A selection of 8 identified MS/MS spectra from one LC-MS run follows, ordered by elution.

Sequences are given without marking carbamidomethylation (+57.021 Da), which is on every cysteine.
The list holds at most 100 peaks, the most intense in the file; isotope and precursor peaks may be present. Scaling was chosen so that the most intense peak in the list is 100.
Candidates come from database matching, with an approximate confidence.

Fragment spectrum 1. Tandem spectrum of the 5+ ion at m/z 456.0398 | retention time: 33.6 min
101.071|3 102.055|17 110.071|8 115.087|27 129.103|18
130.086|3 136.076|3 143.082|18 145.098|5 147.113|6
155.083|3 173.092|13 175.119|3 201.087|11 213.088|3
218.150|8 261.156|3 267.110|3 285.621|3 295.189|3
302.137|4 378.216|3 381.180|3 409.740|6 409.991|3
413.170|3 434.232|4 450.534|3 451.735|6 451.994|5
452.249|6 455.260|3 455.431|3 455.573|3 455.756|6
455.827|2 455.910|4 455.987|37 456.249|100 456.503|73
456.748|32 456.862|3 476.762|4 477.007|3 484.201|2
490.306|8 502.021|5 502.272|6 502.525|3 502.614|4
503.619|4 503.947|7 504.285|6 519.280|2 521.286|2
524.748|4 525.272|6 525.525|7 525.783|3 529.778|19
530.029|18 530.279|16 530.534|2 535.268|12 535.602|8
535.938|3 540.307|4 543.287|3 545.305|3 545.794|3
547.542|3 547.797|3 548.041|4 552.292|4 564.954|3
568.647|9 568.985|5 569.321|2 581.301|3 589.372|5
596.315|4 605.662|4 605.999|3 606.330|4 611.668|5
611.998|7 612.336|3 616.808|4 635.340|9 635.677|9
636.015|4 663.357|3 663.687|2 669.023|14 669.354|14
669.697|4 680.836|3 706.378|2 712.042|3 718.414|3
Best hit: AAETAEAAKNKTAETAEVTKNK
Certainty: confident
Other contenders: none in contention
Precursor neutral mass: 2275.163 Da
Fragment assignments:
* 115.09 = a2
* 129.10 = y1-H2O
* 143.08 = b2
* 102.06 = imm(E)
* 669.02 = y19³⁺
* 669.35 = y19³⁺ isotope
* 635.68 = y18³⁺ isotope
* 635.34 = y18³⁺
* 568.65 = y16³⁺
* 490.31 = y4
* 612.00 = y17³⁺ isotope
* 147.11 = y1
* 568.99 = y16³⁺ isotope
* 611.67 = y17³⁺
* 589.37 = y5
* 636.02 = y18³⁺ 2nd isotope
* 302.14 = AET internal
* 596.32 = y11²⁺
* 545.79 = y10²⁺
* 261.16 = y2
* 718.41 = y6
* 130.09 = y1-NH3
* 612.34 = y17³⁺ 2nd isotope
* 295.19 = y5²⁺
* 543.29 = b11²⁺
* 712.04 = y20³⁺
* 521.29 = y14³⁺
* 569.32 = y16³⁺ 2nd isotope

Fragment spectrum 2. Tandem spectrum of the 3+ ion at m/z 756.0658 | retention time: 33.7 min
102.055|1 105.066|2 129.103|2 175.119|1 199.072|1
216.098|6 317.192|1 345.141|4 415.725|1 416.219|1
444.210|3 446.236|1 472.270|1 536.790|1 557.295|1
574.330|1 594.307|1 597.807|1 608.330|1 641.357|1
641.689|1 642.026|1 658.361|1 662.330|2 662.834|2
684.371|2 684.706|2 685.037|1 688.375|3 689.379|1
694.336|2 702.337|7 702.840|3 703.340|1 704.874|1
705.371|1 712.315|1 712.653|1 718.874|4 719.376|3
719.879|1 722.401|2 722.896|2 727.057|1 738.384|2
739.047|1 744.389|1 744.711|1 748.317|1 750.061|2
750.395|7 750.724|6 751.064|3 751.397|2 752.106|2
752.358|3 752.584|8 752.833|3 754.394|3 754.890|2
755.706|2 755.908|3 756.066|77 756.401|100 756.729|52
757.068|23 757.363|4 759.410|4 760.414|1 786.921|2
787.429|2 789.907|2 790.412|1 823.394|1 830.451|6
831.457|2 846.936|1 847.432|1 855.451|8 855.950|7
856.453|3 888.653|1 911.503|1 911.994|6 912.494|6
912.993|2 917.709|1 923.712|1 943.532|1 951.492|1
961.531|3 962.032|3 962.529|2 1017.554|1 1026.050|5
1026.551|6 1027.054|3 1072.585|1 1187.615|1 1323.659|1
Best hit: SQEVIHEKKDEIAANKEAAR
Certainty: confident
Other contenders: none in contention
Precursor neutral mass: 2265.176 Da
Fragment assignments:
* 756.40 = precursor³⁺ isotope
* 756.07 = precursor³⁺
* 756.73 = precursor³⁺ 2nd isotope
* 757.07 = precursor³⁺ 3rd isotope
* 855.45 = y15²⁺
* 855.95 = y15²⁺ isotope
* 750.40 = precursor-NH3³⁺
* 830.45 = y8
* 911.99 = y16²⁺
* 912.49 = y16²⁺ isotope
* 216.10 = b2
* 1026.55 = y18²⁺ isotope
* 750.72 = precursor-NH3³⁺ isotope
* 1026.05 = y18²⁺
* 345.14 = b3
* 759.41 = y7
* 718.87 = b12²⁺
* 444.21 = b4
* 751.06 = precursor-NH3³⁺ 2nd isotope
* 1027.05 = y18²⁺ 2nd isotope
* 719.38 = b12²⁺ isotope
* 856.45 = y15²⁺ 2nd isotope
* 754.39 = b13²⁺
* 688.38 = y6
* 961.53 = y17²⁺
* 962.03 = y17²⁺ isotope
* 750.06 = precursor-H2O³⁺
* 912.99 = y16²⁺ 2nd isotope
* 722.40 = y13²⁺
* 786.92 = y14²⁺
* 754.89 = b13²⁺ isotope
* 662.33 = b11²⁺
* 684.71 = y18³⁺ isotope
* 684.37 = y18³⁺
* 831.46 = y8 isotope
* 789.91 = b14²⁺
* 787.43 = y14²⁺ isotope
* 751.40 = precursor-NH3³⁺ 3rd isotope
* 662.83 = b11²⁺ isotope
* 962.53 = y17²⁺ 2nd isotope
* 760.41 = y7 isotope
* 790.41 = b14²⁺ isotope
* 943.53 = y9
* 175.12 = y1
* 641.69 = y17³⁺ isotope
* 472.27 = y9²⁺
* 1187.62 = y11
* 823.39 = b7
* 446.24 = y4
* 574.33 = y5
* 846.94 = b15²⁺
* 102.06 = imm(E)
* 536.79 = y10²⁺
* 557.30 = b5
* 597.81 = b10²⁺
* 951.49 = b8
* 317.19 = y3
* 658.36 = y12²⁺
* 719.88 = b12²⁺ 2nd isotope
* 415.73 = y8²⁺
* 641.36 = y17³⁺
* 1072.59 = y10
* 727.06 = y19³⁺
* 594.31 = y11²⁺
* 847.43 = b15²⁺ isotope
* 689.38 = y6 isotope
* 642.03 = y17³⁺ 2nd isotope
* 685.04 = y18³⁺ 2nd isotope
* 1323.66 = b11
* 199.07 = b2-NH3

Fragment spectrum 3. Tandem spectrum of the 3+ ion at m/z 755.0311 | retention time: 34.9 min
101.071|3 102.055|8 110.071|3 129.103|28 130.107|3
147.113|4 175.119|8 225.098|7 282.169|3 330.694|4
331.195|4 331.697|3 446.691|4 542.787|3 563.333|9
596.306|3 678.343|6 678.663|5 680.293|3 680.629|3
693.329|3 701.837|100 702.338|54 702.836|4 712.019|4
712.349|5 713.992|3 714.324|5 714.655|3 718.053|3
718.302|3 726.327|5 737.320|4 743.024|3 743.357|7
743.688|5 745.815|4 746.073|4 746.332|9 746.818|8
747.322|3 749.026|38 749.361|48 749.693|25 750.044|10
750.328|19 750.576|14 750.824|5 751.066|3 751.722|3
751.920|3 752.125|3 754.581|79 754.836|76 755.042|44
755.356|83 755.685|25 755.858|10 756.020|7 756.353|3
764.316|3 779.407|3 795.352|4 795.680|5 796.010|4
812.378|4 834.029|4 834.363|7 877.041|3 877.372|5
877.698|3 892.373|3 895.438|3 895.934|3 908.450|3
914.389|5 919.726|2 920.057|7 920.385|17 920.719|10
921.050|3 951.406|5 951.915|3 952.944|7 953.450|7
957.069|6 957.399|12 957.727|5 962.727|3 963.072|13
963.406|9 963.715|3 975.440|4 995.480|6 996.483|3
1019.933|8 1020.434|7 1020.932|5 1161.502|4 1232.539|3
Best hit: ETKDATKEKAGEYTDYASQK
Certainty: confident
Other contenders: none in contention
Precursor neutral mass: 2262.071 Da
Fragment assignments:
* 749.36 = precursor-H2O³⁺ isotope
* 749.03 = precursor-H2O³⁺
* 129.10 = y1-H2O
* 749.69 = precursor-H2O³⁺ 2nd isotope
* 102.06 = a1
* 953.45 = y17²⁺ isotope
* 952.94 = y17²⁺
* 712.35 = y19³⁺ isotope
* 331.20 = a3
* 975.44 = y8
* 712.02 = y19³⁺
* 812.38 = y7
* 1161.50 = y10
* 795.35 = y7-NH3
* 147.11 = y1
* 1232.54 = y11
* 101.07 = imm(Q)
* 895.93 = y16²⁺ isotope
* 895.44 = y16²⁺
* 693.33 = y6-H2O
* 542.79 = b10-H2O²⁺
* 130.11 = y1-H2O isotope
* 596.31 = y5

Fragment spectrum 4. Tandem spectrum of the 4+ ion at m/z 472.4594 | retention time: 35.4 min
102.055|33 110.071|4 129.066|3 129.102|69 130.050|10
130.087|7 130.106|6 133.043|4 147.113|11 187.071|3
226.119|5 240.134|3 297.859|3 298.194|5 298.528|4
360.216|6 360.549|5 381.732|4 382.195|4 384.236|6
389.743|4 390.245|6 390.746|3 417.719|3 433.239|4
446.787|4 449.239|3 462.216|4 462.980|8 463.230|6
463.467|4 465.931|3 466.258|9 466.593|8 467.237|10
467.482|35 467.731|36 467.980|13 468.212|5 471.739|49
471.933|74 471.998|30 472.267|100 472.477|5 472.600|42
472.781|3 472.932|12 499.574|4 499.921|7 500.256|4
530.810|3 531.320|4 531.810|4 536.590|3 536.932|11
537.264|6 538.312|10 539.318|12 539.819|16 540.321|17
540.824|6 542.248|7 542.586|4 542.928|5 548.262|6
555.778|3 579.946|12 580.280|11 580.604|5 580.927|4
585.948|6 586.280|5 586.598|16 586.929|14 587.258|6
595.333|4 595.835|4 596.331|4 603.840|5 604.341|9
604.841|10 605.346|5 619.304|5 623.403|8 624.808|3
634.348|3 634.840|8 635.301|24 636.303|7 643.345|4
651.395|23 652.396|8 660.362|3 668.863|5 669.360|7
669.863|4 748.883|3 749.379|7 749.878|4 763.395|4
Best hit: [Acetyl]-SDEEHHFESKADAGASK
Certainty: confident
Other contenders: none in contention
Precursor neutral mass: 1885.808 Da
Fragment assignments:
* 129.10 = y1-H2O
* 102.06 = a1
* 586.60 = y16³⁺
* 586.93 = y16³⁺ isotope
* 147.11 = y1
* 130.05 = b1
* 130.09 = y1-NH3
* 548.26 = y6
* 130.11 = y1-H2O isotope
* 619.30 = y7
* 462.22 = y13³⁺
* 110.07 = imm(H)
* 433.24 = y5
* 417.72 = y9²⁺
* 555.78 = y11²⁺
Probably mixed in: NRLPGLKGETSNK, 3+, precursor 471.93. Ions: b3 384.24, b5 538.31, y6 635.30, b6 651.40, y7 763.40

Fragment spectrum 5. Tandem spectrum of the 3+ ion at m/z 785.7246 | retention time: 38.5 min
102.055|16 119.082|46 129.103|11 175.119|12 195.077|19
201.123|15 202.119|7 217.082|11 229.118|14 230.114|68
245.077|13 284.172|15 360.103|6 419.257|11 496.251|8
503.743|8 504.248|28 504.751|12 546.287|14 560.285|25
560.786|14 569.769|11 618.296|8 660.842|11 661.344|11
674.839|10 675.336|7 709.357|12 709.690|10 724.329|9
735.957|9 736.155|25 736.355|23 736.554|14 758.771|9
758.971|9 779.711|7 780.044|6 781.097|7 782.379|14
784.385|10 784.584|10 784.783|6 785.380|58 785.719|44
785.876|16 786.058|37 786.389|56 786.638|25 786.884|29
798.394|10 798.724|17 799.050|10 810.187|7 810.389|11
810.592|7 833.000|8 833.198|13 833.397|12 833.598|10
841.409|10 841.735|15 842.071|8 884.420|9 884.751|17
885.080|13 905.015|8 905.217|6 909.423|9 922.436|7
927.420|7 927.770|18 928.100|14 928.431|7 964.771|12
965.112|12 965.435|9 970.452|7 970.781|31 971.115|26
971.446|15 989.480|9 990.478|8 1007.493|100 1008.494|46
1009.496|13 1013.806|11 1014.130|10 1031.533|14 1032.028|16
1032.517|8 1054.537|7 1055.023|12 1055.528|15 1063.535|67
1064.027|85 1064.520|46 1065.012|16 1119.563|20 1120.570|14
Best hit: TQPGKEHVM[Oxidation]NPLPQATNPDHK
Certainty: probable
Other contenders: none in contention
Precursor neutral mass: 2354.152 Da
Fragment assignments:
* 1007.49 = y9
* 1064.03 = y19²⁺ isotope
* 230.11 = b2
* 1063.54 = y19²⁺
* 786.39 = precursor³⁺ 2nd isotope
* 1008.49 = y9 isotope
* 1064.52 = y19²⁺ 2nd isotope
* 785.72 = precursor³⁺
* 786.06 = precursor³⁺ isotope
* 504.25 = y9²⁺
* 1032.03 = y19-CH4SO²⁺ isotope
* 102.06 = imm(E)
* 284.17 = y2
* 1055.53 = y19-NH3²⁺ isotope
* 1031.53 = y19-CH4SO²⁺
* 782.38 = y7
* 1009.50 = y9 2nd isotope
* 504.75 = y9²⁺ isotope
* 709.36 = y19³⁺
* 1055.02 = y19-NH3²⁺
* 129.10 = y1-H2O
* 569.77 = b10²⁺
* 709.69 = y19³⁺ isotope
* 674.84 = b12²⁺
* 989.48 = y9-H2O
* 496.25 = y4
* 503.74 = b9-H2O²⁺
* 618.30 = b11²⁺
* 990.48 = y9-H2O isotope
* 202.12 = a2
* 779.71 = precursor-H2O³⁺
* 675.34 = b12²⁺ isotope
* 780.04 = precursor-H2O³⁺ isotope

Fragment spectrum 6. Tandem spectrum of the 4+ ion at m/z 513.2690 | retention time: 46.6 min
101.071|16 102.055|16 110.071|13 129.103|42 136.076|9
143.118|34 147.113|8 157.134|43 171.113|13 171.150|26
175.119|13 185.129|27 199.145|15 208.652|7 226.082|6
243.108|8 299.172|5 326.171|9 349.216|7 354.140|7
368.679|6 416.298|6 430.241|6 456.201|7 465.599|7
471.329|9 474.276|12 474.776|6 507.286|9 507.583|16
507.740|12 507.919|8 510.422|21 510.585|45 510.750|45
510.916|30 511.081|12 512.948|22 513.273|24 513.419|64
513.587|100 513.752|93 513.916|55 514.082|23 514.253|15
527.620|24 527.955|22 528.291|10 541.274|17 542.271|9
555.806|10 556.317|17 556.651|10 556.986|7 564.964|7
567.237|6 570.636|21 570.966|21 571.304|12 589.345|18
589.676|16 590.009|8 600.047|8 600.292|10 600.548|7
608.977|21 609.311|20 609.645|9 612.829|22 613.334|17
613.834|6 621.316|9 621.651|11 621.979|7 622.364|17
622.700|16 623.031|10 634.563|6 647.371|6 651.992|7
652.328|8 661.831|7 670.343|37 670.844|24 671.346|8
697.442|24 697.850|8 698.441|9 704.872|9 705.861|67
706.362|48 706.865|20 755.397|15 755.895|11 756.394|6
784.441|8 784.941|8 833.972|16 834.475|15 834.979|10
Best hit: AVQNQVADNYYRPDLKR
Certainty: confident
Other contenders: none in contention
Precursor neutral mass: 2049.047 Da
Fragment assignments:
* 705.86 = y11²⁺
* 706.36 = y11²⁺ isotope
* 670.34 = y10²⁺
* 143.12 = a2
* 670.84 = y10²⁺ isotope
* 612.83 = y9²⁺
* 706.87 = y11²⁺ 2nd isotope
* 613.33 = y9²⁺ isotope
* 541.27 = b5
* 101.07 = imm(Q)
* 755.40 = y12²⁺
* 175.12 = y1
* 171.11 = b2
* 474.28 = y7²⁺
* 755.90 = y12²⁺ isotope
* 555.81 = y8²⁺
* 136.08 = imm(Y)
* 326.17 = PDL internal
* 671.35 = y10²⁺ 2nd isotope
* 208.65 = y3²⁺
* 661.83 = y10-NH3²⁺
* 416.30 = y3
* 756.39 = y12²⁺ 2nd isotope
* 474.78 = y7²⁺ isotope
* 613.83 = y9²⁺ 2nd isotope
* 299.17 = b3

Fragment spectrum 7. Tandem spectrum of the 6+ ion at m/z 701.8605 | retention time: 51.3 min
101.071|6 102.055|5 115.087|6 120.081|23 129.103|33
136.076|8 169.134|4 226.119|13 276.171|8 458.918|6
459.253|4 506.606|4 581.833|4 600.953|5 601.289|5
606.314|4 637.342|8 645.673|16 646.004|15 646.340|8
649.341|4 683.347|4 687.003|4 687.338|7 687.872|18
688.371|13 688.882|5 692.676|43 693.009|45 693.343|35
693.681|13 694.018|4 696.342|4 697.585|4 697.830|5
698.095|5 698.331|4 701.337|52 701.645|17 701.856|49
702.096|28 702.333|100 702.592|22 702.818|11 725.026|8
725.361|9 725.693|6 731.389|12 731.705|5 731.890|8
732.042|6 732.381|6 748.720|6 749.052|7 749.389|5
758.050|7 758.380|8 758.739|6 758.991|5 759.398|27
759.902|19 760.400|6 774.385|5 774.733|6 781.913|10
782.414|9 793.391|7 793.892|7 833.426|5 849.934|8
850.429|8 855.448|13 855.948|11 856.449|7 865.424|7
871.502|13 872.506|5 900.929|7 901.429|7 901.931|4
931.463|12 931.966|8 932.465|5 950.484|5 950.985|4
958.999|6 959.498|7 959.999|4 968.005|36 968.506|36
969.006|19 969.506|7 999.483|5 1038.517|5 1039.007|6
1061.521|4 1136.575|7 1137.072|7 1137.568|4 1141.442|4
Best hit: KFPPQQQQTQPGKEHAMNPVPQFTSPDYKPSNKLQGK
Certainty: probable
Other contenders: none in contention
Precursor neutral mass: 4205.119 Da
Fragment assignments:
* 701.86 = precursor⁶⁺
* 693.01 = b18³⁺ isotope
* 692.68 = b18³⁺
* 968.51 = y17²⁺ isotope
* 968.01 = y17²⁺
* 693.34 = b18³⁺ 2nd isotope
* 129.10 = y1-H2O
* 120.08 = imm(F)
* 969.01 = y17²⁺ 2nd isotope
* 687.87 = y12²⁺
* 645.67 = y17³⁺
* 646.00 = y17³⁺ isotope
* 855.45 = y15²⁺
* 226.12 = PQ internal
* 693.68 = b18³⁺ 3rd isotope
* 688.37 = y12²⁺ isotope
* 871.50 = y8
* 731.39 = y13²⁺
* 855.95 = y15²⁺ isotope
* 781.91 = y14²⁺
* 725.36 = b19³⁺ isotope
* 782.41 = y14²⁺ isotope
* 136.08 = imm(Y)
* 758.38 = b20³⁺ isotope
* 646.34 = y17³⁺ 2nd isotope
* 276.17 = b2
* 725.03 = b19³⁺
* 731.89 = y13²⁺ isotope
* 1137.07 = b20²⁺ isotope
* 969.51 = y17²⁺ 3rd isotope
* 758.05 = b20³⁺
* 1136.58 = b20²⁺
* 856.45 = y15²⁺ 2nd isotope
* 959.50 = y17-H2O²⁺ isotope
* 101.07 = imm(Q)
* 458.92 = y12³⁺
* 725.69 = b19³⁺ 2nd isotope
* 959.00 = y17-H2O²⁺
* 102.06 = imm(E)
* 1038.52 = b18²⁺
* 872.51 = y8 isotope
* 1137.57 = b20²⁺ 2nd isotope
* 459.25 = y12³⁺ isotope
* 581.83 = y10²⁺
* 960.00 = y17-H2O²⁺ 2nd isotope
* 606.31 = b10²⁺
* 683.35 = b12²⁺

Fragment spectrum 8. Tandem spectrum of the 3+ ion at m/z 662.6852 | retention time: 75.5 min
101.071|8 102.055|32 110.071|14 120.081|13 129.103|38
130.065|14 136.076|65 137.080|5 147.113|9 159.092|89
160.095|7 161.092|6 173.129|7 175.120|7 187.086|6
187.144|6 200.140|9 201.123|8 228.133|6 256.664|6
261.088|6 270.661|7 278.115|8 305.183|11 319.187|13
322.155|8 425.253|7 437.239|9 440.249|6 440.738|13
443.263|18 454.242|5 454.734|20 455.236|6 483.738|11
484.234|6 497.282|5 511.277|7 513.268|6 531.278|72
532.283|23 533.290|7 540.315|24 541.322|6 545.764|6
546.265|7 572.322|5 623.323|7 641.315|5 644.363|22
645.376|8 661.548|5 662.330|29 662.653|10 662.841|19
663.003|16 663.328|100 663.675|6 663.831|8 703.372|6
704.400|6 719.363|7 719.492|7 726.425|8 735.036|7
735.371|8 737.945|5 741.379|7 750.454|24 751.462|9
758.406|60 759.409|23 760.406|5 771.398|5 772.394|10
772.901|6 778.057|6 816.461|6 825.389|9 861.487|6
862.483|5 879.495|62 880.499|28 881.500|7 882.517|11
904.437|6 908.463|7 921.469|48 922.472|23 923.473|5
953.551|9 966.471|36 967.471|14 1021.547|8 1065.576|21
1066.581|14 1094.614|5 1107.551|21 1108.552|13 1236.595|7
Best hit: KNISPPLEWYNLPEGTK
Certainty: confident
Other contenders: none in contention
Precursor neutral mass: 1985.034 Da
Fragment assignments:
* 159.09 = imm(W)
* 531.28 = y5
* 136.08 = imm(Y)
* 879.50 = b8
* 758.41 = y7
* 921.47 = y8
* 129.10 = y1-H2O
* 102.06 = imm(E)
* 880.50 = b8 isotope
* 750.45 = b7
* 540.32 = b5
* 532.28 = y5 isotope
* 922.47 = y8 isotope
* 759.41 = y7 isotope
* 644.36 = y6
* 1107.55 = y9
* 1065.58 = b9
* 443.26 = b4
* 1066.58 = b9 isotope
* 1108.55 = y9 isotope
* 319.19 = b6²⁺
* 305.18 = y3
* 772.39 = y13²⁺
* 147.11 = y1
* 751.46 = b7 isotope
* 437.24 = PPLE internal
* 200.14 = NI-CO internal
* 278.12 = YN internal
* 201.12 = IS internal
* 741.38 = y7-NH3
* 1236.60 = y10
* 533.29 = y5 2nd isotope
* 160.10 = imm(W) isotope
* 425.25 = b4-H2O
* 173.13 = IS-CO internal
* 623.32 = PPLEW internal
* 546.27 = y9-NH3²⁺ isotope
* 270.66 = b5²⁺
* 881.50 = b8 2nd isotope
* 545.76 = y9-NH3²⁺
* 772.90 = y13²⁺ isotope
* 228.13 = NI internal
* 861.49 = b8-H2O
* 541.32 = b5 isotope
* 513.27 = y5-H2O
* 904.44 = y8-NH3
* 440.25 = b8²⁺
* 760.41 = y7 2nd isotope
* 862.48 = b8-H2O isotope
* 923.47 = y8 2nd isotope
* 137.08 = imm(Y) isotope

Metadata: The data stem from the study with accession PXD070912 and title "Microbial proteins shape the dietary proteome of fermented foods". The sample: material: tempeh; extract: SDS lysate, S-Trap tryptic peptides. Proteolysis: trypsin. Instrument: Orbitrap Exploris 480 (fragmentation by HCD).